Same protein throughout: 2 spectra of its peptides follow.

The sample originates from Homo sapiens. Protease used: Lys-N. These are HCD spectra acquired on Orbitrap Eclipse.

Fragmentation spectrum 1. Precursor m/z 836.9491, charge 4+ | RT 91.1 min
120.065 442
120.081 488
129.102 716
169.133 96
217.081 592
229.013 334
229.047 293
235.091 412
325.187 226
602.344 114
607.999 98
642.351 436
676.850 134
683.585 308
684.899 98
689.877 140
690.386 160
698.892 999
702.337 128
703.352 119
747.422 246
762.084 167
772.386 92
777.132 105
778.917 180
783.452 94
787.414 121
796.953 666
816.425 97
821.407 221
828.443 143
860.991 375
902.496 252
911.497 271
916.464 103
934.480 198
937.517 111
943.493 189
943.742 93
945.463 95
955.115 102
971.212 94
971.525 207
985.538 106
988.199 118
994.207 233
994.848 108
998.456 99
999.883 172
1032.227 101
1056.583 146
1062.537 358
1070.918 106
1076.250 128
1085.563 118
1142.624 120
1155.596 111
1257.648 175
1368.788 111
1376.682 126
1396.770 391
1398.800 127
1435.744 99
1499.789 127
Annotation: 120.065 = y1 +T, 235.091 = y2 +D, 821.407 = y7, 934.480 = y8 +I, 1062.537 = y9 +Q, 1376.682 = y12 +SNL, 642.351 = b11++, 1396.770 = b12 +I, 698.892 = b12++, 747.422 = b13++ +P, 796.953 = b14++ +V, 860.991 = b15++ +Q, 911.497 = b16++ +T, 607.999 = b16+++, 1085.563 = b19++ +FSN, 999.883 = b26+++, 217.081 = y2-H2O, 916.464 = y8-H2O, 169.133 = b3-H2O++, 689.877 = b12-H2O++, 690.386 = b12-NH3++, 902.496 = b16-H2O++, 1368.788 = a12, 325.187 = internal-PVQ, 120.081 = imm. F
Peptide: KLLEGEENRITIPVQTFSNLQIRETSLDT - 0.99

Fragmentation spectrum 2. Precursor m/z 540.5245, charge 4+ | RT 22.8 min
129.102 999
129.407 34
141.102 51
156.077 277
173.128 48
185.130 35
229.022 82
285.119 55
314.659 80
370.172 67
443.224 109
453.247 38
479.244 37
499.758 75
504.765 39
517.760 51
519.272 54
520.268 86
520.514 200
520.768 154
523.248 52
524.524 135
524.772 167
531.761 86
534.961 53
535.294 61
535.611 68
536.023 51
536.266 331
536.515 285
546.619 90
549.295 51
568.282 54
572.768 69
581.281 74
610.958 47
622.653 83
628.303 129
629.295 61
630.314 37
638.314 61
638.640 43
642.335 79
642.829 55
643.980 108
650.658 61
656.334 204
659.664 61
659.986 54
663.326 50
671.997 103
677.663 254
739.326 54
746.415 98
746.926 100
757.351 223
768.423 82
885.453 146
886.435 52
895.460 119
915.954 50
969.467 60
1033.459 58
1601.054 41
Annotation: 156.077 = y1 +H, 285.119 = y2 +E, 628.303 = y5 +SKQ, 314.659 = y5++, 757.351 = y6 +E, 443.224 = y7++ +K, 549.295 = y9++ +VI, 642.335 = y11++ +GE, 610.958 = y15+++, 643.980 = y16+++ +V, 677.663 = y17+++ +T, 581.281 = b10++, 739.326 = y6-H2O, 370.172 = y6-H2O++, 572.768 = b10-NH3++, 524.524 = precursor-CH4SO++++, 536.023 = precursor-H2O++++, 536.266 = precursor-NH3++++, 524.772 = precursor-CH4SO++++ isotope, 536.515 = precursor-NH3++++ isotope
Peptide: KTVEM(ox)RDGEVIKESKQEH - 0.99

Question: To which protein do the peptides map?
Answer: Glial fibrillary acidic protein (GFAP, P14136).

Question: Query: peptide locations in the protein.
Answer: KLLEGEENRITIPVQTFSNLQIRETSLDT (368-396), KTVEMRDGEVIKESKQEH (411-428).

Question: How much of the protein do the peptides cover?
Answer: 11% of the protein: 47 of 432 residues.